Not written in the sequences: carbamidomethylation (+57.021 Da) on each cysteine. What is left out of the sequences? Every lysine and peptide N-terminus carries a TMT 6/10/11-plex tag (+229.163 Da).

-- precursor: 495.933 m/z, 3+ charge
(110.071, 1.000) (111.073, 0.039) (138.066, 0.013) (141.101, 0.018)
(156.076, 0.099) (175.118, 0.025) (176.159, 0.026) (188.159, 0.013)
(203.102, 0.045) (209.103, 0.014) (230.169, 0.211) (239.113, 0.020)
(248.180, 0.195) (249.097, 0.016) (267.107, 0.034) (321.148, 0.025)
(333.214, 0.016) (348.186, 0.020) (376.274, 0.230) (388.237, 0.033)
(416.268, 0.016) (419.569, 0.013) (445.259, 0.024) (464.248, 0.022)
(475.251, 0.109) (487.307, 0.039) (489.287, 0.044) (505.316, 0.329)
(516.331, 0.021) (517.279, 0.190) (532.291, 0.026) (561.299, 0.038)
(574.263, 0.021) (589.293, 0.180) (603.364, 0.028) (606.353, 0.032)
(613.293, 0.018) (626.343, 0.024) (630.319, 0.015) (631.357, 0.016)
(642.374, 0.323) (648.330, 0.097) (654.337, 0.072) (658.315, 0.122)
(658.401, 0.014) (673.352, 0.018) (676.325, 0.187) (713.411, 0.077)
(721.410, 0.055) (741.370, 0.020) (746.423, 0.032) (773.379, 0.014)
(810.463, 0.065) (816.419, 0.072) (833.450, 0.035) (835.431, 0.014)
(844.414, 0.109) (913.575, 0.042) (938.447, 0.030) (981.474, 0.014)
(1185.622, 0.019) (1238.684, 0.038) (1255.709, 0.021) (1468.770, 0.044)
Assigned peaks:
mz,ion
376.274,y1
505.316,y2
642.374,y3
713.411,y4
810.463,y5
475.251,b2
589.293,b3
676.325,b4
773.379,b5
844.414,b6
981.474,b7
487.307,y2-H2O
658.315,b4-H2O
333.214,a1
561.299,a3
648.330,a4
816.419,a6
209.103,int(AH)
239.113,int(HE-CO)
249.097,int(HE-H2O)
267.107,int(HE)
110.071,imm. H
230.169,cleaved tag
111.073,imm. H iso1
Leading candidate: MNNSPAHEK
Conf.: 0.99
Molecular formula: C57[13C]8H106N16[15N]2O19S | Calculated monoisotopic mass: 1484.7811 Da | Explained intensity: 69% | Bond coverage: 7 of 8

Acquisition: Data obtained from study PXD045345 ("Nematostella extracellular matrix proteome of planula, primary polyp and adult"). Source species: Nematostella vectensis. Conditions of this sample: material: decellularized mesoglea (extracellular matrix). The peptides come from proteins digested with trypsin. Source instrument: Q Exactive.